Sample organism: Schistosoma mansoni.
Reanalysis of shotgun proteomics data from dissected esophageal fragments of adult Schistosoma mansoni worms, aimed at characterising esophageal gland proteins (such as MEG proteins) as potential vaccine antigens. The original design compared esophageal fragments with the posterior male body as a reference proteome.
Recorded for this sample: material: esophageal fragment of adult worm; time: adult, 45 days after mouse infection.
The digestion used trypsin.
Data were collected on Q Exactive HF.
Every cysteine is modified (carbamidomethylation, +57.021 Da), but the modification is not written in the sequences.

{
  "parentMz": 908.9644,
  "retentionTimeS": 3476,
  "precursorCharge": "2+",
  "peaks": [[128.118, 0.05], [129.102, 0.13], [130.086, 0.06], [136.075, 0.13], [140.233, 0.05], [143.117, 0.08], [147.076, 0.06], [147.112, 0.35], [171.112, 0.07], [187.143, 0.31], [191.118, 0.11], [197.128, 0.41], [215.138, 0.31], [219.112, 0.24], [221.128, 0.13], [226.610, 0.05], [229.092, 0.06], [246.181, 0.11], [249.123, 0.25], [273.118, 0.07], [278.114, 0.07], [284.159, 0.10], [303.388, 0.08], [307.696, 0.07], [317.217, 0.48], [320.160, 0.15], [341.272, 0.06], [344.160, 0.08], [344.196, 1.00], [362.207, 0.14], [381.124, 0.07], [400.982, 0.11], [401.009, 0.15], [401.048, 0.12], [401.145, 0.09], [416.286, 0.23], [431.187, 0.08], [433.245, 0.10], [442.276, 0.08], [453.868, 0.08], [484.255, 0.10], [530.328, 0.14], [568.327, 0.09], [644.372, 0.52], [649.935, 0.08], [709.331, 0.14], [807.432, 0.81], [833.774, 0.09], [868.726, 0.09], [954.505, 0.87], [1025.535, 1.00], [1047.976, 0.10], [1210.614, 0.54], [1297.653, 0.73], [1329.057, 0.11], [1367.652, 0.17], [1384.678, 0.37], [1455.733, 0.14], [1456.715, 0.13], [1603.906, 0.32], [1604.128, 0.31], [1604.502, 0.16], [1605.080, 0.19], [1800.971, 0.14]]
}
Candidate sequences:
* LTFASSGQAFYNNVAVK - confident
Mods: none
Molecular formula: C83H125N21O25
Precursor error: -0.7 ppm
Matched intensity: 75%
Organism: Schistosoma mansoni
Annotated peaks: 344.196 [b3-H2O], 1025.535 [y9], 954.505 [y8], 807.432 [y7], 1297.653 [y12], 1210.614 [y11], 644.372 [y6], 317.217 [y3], 197.128 [b2-H2O], 1384.678 [y13], 147.112 [y1], 187.143 [a2], 215.138 [b2], 249.123 [TF internal], 219.112 [FA internal], 416.286 [y4], 1367.652 [y13-NH3], 320.160 [TFA internal], 362.207 [b3], 1455.733 [y14], 530.328 [y5], 221.128 [TF-CO internal], 136.075 [imm Y], 129.102 [y1-H2O], 191.118 [FA-CO internal], 246.181 [y2], 433.245 [b4], 143.117 [VA-CO internal], 273.118 [SGQ internal], 171.112 [VA internal], 278.114 [YN internal], 229.092 [NN internal], 130.086 [y1-NH3]